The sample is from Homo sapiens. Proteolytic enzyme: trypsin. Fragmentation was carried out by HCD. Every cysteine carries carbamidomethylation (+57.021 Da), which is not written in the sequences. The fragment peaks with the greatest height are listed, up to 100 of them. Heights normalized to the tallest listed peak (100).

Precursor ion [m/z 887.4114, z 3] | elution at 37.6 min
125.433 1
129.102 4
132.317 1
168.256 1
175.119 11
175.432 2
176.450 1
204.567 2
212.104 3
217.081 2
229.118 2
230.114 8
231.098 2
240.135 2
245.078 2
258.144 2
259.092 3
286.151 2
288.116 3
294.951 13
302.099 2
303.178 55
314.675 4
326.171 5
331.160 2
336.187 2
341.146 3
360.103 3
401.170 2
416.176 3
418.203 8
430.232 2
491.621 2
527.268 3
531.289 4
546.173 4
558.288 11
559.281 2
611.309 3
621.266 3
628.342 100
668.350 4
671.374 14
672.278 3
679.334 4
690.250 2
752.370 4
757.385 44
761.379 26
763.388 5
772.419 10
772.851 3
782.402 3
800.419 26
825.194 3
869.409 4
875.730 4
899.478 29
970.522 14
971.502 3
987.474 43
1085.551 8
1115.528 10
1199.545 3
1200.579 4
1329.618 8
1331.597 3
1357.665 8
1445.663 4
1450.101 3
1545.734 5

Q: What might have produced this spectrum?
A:
#1 KETAGALEVADDEDTQTEEPLDQR (confidence 99%)

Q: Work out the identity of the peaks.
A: {"175.12": "y1", "212.10": "internal TQ-H2O", "217.08": "internal DT", "229.12": "internal EV", "230.11": "internal TQ", "231.10": "internal ET", "240.14": "b2-H2O", "245.08": "internal DE", "258.14": "b2", "259.09": "internal EE", "286.15": "y2-NH3", "302.10": "internal ADD", "303.18": "y2", "314.68": "y5++", "326.17": "internal PLD", "331.16": "internal TQT", "336.19": "b7++", "360.10": "internal DDE", "401.17": "internal VADD", "418.20": "y3", "430.23": "b4", "531.29": "y4", "558.29": "b6", "611.31": "y5-NH3", "628.34": "y5", "671.37": "b7", "757.39": "y6", "772.42": "a8", "782.40": "b8-H2O", "800.42": "b8", "869.41": "y7-NH3", "899.48": "b9", "970.52": "b10", "987.47": "y8", "1085.55": "b11", "1115.53": "y9", "1199.55": "y10-NH3", "1200.58": "b12", "1329.62": "b13", "1331.60": "y11"}

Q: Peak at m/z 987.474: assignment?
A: Ion y8 is the peak at m/z 987.474: the last 8 residues (TEEPLDQR), charge 1+.

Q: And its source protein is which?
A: Doublecortin domain-containing protein 2B (DCDC2B, A2VCK2), residues 296 to 319.